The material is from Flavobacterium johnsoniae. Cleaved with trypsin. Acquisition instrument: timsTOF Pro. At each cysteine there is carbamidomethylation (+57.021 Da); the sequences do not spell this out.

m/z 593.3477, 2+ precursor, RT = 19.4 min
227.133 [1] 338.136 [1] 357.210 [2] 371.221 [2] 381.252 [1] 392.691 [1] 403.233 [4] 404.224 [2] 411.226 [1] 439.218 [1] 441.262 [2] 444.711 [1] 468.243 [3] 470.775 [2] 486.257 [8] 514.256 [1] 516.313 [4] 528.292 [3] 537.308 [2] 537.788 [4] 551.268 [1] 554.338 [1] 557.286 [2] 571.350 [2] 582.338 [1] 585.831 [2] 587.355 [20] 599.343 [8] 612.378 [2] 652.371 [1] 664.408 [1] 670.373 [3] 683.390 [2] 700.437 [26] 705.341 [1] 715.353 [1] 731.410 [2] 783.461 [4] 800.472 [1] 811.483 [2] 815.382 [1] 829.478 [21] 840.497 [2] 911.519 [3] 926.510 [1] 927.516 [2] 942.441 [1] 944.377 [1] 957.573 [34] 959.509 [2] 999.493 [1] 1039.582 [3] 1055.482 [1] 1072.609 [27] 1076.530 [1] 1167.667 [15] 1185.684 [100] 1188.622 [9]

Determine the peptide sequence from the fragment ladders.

Neutral precursor mass: 1184.681 Da, from m/z 593.3477 at charge 2+.

y ions, from the C-terminus, starting at water plus a proton (19.018):
y 403.233: +384.215 = unidentified residues
y 516.313: +113.080 = L/I
y 587.355: +71.042 = A
y 700.437: +113.082 = L/I
y 829.478: +129.041 = E
y 957.573: +128.095 = K
y 1072.609: +115.036 = D
Gap between the last y ion and the whole peptide (MH+): 113.08 = L/I

b series, read from the N-terminus, starting from a proton (1.007):
b 357.210: +356.203 = unidentified residues
b 486.257: +129.047 = E
b 599.343: +113.086 = L/I
b 670.373: +71.030 = A
b 783.461: +113.088 = L/I
b 840.497: +57.036 = G
b 911.519: +71.022 = A
b 1039.582: +128.063 = Q
From the last b ion to the whole peptide (MH+, less water): 128.10 = K

The assignment is IDKEIALGAQK, and calculation gives its mass as 1184.676 Da. The masses do not tell L from I, so that choice is not read from the ladders.

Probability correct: 99%
Fragment ions:
403.23,y4
516.31,y5 +L
587.36,y6 +A
700.44,y7 +I
829.48,y8 +E
957.57,y9 +K
1072.61,y10 +D
357.21,b3 +IDK
486.26,b4 +E
599.34,b5 +I
670.37,b6 +A
783.46,b7 +L
840.50,b8 +G
911.52,b9 +A
1039.58,b10 +Q
811.48,y8-H2O
470.78,y9-NH3²⁺
528.29,y10-NH3²⁺
468.24,b4-H2O
652.37,b6-H2O
571.35,a5
1185.68,prec